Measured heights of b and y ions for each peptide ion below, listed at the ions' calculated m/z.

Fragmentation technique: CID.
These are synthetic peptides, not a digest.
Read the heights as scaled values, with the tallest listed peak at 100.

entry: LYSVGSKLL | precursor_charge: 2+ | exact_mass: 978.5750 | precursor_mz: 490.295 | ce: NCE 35
230.660(2) y4++
245.186(6) y2+
277.155(38) b2+
352.221(1) y7++
364.187(12) b3+
368.205(2) b7++
373.281(4) y3+
424.747(17) b8++
433.753(3) y8++
460.313(7) y4+
463.255(6) b4+
517.334(45) y5+
520.277(2) b5+
607.309(2) b6+
616.403(15) y6+
703.435(100) y7+
735.404(11) b7+
848.488(29) b8+
866.498(3) y8+

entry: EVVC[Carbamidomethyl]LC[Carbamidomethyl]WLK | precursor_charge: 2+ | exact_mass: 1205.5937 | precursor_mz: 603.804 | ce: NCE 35
229.118(7) b2+
260.197(9) y2+
328.187(5) b3+
440.214(40) y6++
446.276(15) y3+
488.217(6) b4+
489.749(100) y7++
539.283(2) y8++
606.307(12) y4+
719.391(36) y5+
761.332(4) b6+
879.422(58) y6+
947.411(3) b7+
978.490(27) y7+
1060.495(11) b8+

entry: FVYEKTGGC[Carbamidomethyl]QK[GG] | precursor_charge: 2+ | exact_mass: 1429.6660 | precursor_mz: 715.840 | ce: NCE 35
247.144(7) b2+
261.156(11) y1+
389.214(4) y2+
410.207(5) b3+
446.719(2) y7++
511.240(5) y8++
539.250(13) b4+
549.245(7) y3+
592.772(100) y9++
606.266(11) y4+
642.306(8) y10++
663.288(17) y5+
667.345(6) b5+
764.336(32) y6+
768.393(10) b6+
825.414(7) b7+
882.436(6) b8+
892.431(27) y7+
1021.473(20) y8+
1042.466(7) b9+
1170.525(16) b10+
1184.536(28) y9+

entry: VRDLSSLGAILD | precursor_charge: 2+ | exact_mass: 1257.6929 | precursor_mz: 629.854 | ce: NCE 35
247.129(24) y2+
256.177(1) b2+
360.213(8) y3+
431.250(1) y4+
450.251(21) b9++
484.288(9) b4+
488.271(11) y5+
506.793(95) b10++
563.335(77) b11++
571.320(6) b5+
601.356(7) y6+
658.352(5) b6+
688.388(3) y7+
771.436(18) b7+
775.420(2) y8+
828.457(5) b8+
899.495(45) b9+
1003.531(1) y10+
1012.579(100) b10+

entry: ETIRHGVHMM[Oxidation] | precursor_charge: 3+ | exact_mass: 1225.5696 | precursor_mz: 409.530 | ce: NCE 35
297.094(80) y2+
442.205(60) y7++
465.749(60) b8++
498.747(80) y8++
531.269(100) b9++
590.242(20) y5+

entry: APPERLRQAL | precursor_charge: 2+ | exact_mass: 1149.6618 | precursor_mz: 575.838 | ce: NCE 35
169.097(11) b2+
331.198(11) y3+
378.746(79) y6++
395.193(11) b4+
410.743(42) b7++
443.267(16) y7++
474.772(53) b8++
487.299(21) y4+
491.793(42) y8++
510.291(100) b9++
540.320(74) y9++
551.294(26) b5+
600.383(21) y5+
756.484(11) y6+
820.479(16) b7+
885.526(5) y7+
982.579(16) y8+

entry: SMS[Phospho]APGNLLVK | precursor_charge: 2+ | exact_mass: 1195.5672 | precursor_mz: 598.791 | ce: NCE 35
219.080(12) b2+
246.181(3) y2+
359.265(56) y3+
370.737(12) y7++
386.078(4) b3+
457.115(2) b4+
472.349(4) y4+
489.755(3) y9++
554.168(4) b5+
555.275(6) y10++
586.392(3) y5+
643.414(4) y6+
740.466(100) y7+
811.504(10) y8+
838.316(1) b8+
951.401(1) b9+
978.502(27) y9+
1050.469(3) b10+

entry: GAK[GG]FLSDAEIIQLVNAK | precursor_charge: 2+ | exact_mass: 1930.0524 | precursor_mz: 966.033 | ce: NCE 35
332.193(17) y3+
371.204(20) b3+
431.261(15) y4+
514.311(3) y9++
517.251(2) b9++
518.272(19) b4+
544.345(23) y5+
630.335(2) b11++
631.356(38) b5+
650.859(1) y12++
672.404(38) y6+
694.364(1) b12++
707.401(1) y13++
718.388(15) b6+
750.906(2) b13++
780.935(1) y14++
785.488(58) y7+
800.441(3) b14++
833.415(17) b7+
857.462(3) b15++
892.981(9) b16++
898.572(36) y8+
902.004(29) y15++
904.452(18) b8+
937.523(7) y16++
1027.615(34) y9+
1033.495(18) b9+
1098.652(39) y10+
1146.579(37) b10+
1213.679(40) y11+
1259.663(41) b11+
1300.711(100) y12+
1387.722(17) b12+
1413.795(46) y13+
1500.806(17) b13+
1560.863(44) y14+
1599.874(33) b14+
1713.917(5) b15+
1784.954(2) b16+

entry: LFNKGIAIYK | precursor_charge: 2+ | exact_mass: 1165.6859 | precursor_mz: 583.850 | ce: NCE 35
261.160(10) b2+
310.176(29) y2+
396.753(4) y7++
423.260(11) y3+
453.774(70) y8++
494.297(27) y4+
503.298(72) b4+
527.308(82) y9++
560.319(5) b5+
607.381(6) y5+
664.403(100) y6+
673.403(14) b6+
744.440(11) b7+
792.498(2) y7+
857.524(30) b8+
906.541(67) y8+
1020.588(12) b9+
1053.609(4) y9+

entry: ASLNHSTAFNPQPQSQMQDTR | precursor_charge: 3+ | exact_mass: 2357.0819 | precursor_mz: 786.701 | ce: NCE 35
272.160(1) b3+
276.167(11) y2+
325.650(3) y5++
356.175(1) b7++
386.203(1) b4+
389.679(3) y6++
391.194(4) y3+
433.195(2) y7++
465.227(3) b9++
497.225(3) y8++
519.252(10) y4+
522.249(7) b10++
523.262(3) b5+
545.751(61) y9++
570.775(5) b11++
609.780(6) y10++
610.294(4) b6+
634.805(56) b12++
650.293(13) y5+
658.307(86) y11++
683.331(15) b13++
711.342(8) b7+
715.328(32) y12++
747.360(12) b14++
778.351(39) y6+
824.381(3) y14++
854.906(12) b16++
865.383(15) y7+
874.905(2) y15++
918.421(3) y16++
920.426(8) b17++
929.448(21) b9+
984.455(6) b18++
986.950(4) y17++
993.442(5) y8+
1041.969(8) b19++
1043.490(77) b10+
1043.972(46) y18++
1090.495(100) y9+
1092.492(22) b20++
1100.514(2) y19++
1218.553(2) y10+
1268.602(24) b12+
1315.606(4) y11+

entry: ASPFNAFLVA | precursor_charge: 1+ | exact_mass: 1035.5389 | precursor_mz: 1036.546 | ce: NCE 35
517.241(1) b5+
588.278(3) b6+
735.346(10) b7+
848.430(34) b8+
878.477(15) y8+
947.499(100) b9+

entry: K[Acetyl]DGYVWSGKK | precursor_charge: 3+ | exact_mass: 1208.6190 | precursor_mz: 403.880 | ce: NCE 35
143.574(3) b2++
147.113(7) y1+
210.134(6) y4++
275.208(4) y2+
286.140(26) b2+
303.150(34) b5++
332.229(21) y3+
343.161(4) b3+
352.708(2) y6++
396.190(10) b6++
419.261(78) y4+
434.240(2) y7++
439.706(1) b7++
462.751(34) y8++
468.217(3) b8++
506.225(45) b4+
520.264(34) y9++
532.264(20) b9++
605.341(100) y5+
704.409(2) y6+
791.372(5) b6+

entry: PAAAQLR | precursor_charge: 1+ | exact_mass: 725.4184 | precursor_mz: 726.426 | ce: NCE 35
240.134(39) b3+
288.203(11) y2+
311.171(40) b4+
416.262(9) y3+
439.230(95) b5+
487.299(12) y4+
552.314(100) b6+
558.336(18) y5+
629.373(10) y6+